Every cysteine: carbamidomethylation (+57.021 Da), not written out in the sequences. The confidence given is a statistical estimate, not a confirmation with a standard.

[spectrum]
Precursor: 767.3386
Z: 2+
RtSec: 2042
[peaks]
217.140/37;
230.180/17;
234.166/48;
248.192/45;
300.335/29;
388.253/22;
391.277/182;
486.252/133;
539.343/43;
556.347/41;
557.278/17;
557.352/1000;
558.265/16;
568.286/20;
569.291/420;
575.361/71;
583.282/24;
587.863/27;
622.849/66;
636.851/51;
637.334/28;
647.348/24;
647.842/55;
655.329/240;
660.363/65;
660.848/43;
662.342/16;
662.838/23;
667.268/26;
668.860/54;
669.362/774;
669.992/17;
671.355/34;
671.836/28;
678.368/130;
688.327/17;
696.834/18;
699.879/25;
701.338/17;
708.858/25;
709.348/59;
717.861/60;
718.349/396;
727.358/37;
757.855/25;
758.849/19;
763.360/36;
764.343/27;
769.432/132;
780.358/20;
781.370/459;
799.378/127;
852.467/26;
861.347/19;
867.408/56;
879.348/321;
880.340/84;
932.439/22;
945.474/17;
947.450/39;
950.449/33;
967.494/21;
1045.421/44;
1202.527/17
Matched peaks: y3 = 391.277, y5 = 655.329, y7 = 867.408, b2 = 234.166, b4 = 486.252, b5 = 667.268, b7 = 879.348, y5-H3PO4 = 557.352, y7-H3PO4 = 769.432, y8-H3PO4 = 950.449, y10-H3PO4 = 1202.527, b2-NH3 = 217.140, b5-H3PO4 = 569.291, b7-H3PO4 = 781.370, b9-H3PO4 = 1045.421, parent-H3PO4^2 = 718.349
Hits:
1. AR(+6.02)HDT(+79.97)PDPS(+79.97)PLR(+6.02) [99%]
Elemental formula: C45[13C]12H94N20O25P2
Calculated mass: 1532.6577 Da
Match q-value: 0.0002
Source protein: BUD13 homolog (BUD13, Q9BRD0)
Neutral mass: 1532.663 Da
Order not shown by the fragments: A1-R2, H3-D4, P6-D7, P8-S9, P10-R12

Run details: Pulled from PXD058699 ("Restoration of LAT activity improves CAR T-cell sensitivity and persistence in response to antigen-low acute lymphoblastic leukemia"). Taxonomy: Homo sapiens. Sample details: strain: Jurkat (CD22BBz CAR clone) co-incubated with NALM6; material: cells; time: 15 min co-incubation; extract: phosphopeptides (TiO2 and Fe-NTA enrichment); fraction: high pH fraction 11. Proteolysis was carried out with trypsin. The instrument in this experiment was Q Exactive HF-X; ions were fragmented by HCD.